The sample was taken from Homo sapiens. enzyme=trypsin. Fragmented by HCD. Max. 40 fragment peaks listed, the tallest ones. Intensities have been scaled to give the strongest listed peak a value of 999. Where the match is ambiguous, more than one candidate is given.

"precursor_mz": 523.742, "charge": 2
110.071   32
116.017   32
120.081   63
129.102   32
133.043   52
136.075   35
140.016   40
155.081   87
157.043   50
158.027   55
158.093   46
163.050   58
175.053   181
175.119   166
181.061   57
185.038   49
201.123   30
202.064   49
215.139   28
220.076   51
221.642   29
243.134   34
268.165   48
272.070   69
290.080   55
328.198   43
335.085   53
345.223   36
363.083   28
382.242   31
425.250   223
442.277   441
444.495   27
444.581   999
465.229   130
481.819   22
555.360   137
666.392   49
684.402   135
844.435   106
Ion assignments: 175.12: y1, 345.22: y3, 442.28: y4, 221.64: y4++, 555.36: y5, 684.40: y6, 844.44: y7, 363.08: b2, 158.09: y1-NH3, 328.20: y3-NH3, 425.25: y4-NH3, 666.39: y6-H2O, 175.05: a1, 335.09: a2, 155.08: internal PG, 215.14: internal EL-CO, 243.13: internal EL, 268.17: internal LPG, 272.07: internal C[Carbamidomethyl]E-H2O, 290.08: internal C[Carbamidomethyl]E, 133.04: C(cam) immonium
Rank 1: [Acetyl]-C[Carbamidomethyl]C[Carbamidomethyl]ELPGLR
Reliability: high, 99%
Next best: none close
Mods: acetylation on the N-terminus, carbamidomethylation on C1 and carbamidomethylation on C2
Formula: C42H71N13O14S2
Protein: Collagen alpha-1(XIV) chain (COL14A1, Q05707)
Position in protein: 1432-1439
Order taken from the database: G6-L7